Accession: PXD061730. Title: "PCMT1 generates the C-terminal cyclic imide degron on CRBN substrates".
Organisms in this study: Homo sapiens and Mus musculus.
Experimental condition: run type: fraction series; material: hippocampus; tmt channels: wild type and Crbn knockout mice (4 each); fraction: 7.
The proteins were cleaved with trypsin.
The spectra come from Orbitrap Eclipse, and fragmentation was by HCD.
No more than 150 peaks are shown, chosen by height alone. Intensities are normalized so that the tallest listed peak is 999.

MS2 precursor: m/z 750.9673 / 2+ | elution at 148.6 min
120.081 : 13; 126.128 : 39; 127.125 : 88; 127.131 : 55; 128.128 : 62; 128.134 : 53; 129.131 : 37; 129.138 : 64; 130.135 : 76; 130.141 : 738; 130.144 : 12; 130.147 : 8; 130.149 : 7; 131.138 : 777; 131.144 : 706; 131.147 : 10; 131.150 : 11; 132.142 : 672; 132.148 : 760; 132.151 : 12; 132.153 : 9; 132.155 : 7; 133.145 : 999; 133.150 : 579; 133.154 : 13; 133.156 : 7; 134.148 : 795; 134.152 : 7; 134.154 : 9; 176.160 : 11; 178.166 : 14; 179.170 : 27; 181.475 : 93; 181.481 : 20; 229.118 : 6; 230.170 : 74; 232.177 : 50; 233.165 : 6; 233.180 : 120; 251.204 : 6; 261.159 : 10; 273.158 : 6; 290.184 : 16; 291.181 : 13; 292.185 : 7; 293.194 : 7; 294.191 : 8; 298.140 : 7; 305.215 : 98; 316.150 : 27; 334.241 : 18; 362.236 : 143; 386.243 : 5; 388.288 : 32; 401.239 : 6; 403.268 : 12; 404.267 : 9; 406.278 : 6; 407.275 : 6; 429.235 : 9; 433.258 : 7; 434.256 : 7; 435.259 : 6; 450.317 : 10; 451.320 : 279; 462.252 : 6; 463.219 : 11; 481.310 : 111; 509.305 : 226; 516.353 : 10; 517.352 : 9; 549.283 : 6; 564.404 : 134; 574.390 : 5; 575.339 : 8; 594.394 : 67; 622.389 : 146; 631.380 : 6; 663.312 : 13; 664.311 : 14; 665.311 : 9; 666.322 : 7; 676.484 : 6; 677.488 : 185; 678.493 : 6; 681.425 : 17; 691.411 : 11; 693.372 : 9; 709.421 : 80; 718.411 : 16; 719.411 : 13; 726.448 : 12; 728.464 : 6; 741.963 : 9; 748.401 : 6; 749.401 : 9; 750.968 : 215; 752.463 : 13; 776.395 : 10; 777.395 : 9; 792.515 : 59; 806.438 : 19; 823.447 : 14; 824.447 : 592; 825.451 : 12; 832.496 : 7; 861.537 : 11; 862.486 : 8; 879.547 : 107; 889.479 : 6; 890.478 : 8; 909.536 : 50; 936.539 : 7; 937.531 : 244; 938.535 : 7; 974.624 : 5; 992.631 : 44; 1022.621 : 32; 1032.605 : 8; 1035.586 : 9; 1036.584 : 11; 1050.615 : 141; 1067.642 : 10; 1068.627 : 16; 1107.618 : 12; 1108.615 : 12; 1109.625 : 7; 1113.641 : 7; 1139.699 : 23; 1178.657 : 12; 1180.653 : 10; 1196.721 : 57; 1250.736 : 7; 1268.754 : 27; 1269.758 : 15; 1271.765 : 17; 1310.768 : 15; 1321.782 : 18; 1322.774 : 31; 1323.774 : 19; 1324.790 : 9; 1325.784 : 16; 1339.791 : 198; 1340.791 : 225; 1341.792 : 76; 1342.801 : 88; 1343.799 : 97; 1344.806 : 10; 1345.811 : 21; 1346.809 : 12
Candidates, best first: {"(tmtpro)-GFLSDLLK(tmtpro)": "99%"}
PTMs: a TMTpro tag on the N-terminus and a TMTpro tag on K8
Chemical formula: C58[13C]14H119N11[15N]4O18
Intensity explained: 84%
Bonds covered: 7 of 7
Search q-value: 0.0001
Neutral mass: 1499.920 Da
Order taken from the database: none
Interpreted peaks:
immonium F: 120.081
tag reporter: 126.128
tag reporter: 127.125
tag reporter: 127.131
tag reporter: 128.128
tag reporter: 128.134
tag reporter: 129.131
tag reporter: 129.138
tag reporter: 130.135
tag reporter: 130.141
tag reporter: 130.144
tag reporter: 130.147
tag reporter: 130.149
tag reporter: 131.138
tag reporter: 131.144
tag reporter: 131.147
tag reporter: 131.150
tag reporter: 132.142
tag reporter: 132.148
tag reporter: 132.151
tag reporter: 132.153
tag reporter: 133.145
tag reporter: 133.150
tag reporter: 133.154
tag reporter: 133.156
tag reporter: 134.148
tag reporter: 134.152
tag reporter: 134.154
DL internal: 229.118
FL-CO internal: 233.165
FL internal: 261.159
LSD-H2O internal: 298.140
intact tag: 305.215
LSD internal: 316.150
a1: 334.241
b1: 362.236
LSDL internal: 429.235
y1: 451.320
FLSD internal: 463.219
a2: 481.310
b2: 509.305
y2: 564.404
a3: 594.394
b3: 622.389
y3: 677.488
y3 iso1: 678.493
a4: 681.425
b4-H2O: 691.411
b4: 709.421
prec-H2O++: 741.963
prec++: 750.968
y4: 792.515
b5-H2O: 806.438
b5: 824.447
b5 iso1: 825.451
y5-H2O: 861.537
y5: 879.547
a6: 909.536
b6: 937.531
b6 iso1: 938.535
y6-H2O: 974.624
y6: 992.631
a7: 1022.621
b7-H2O: 1032.605
b7: 1050.615
y7: 1139.699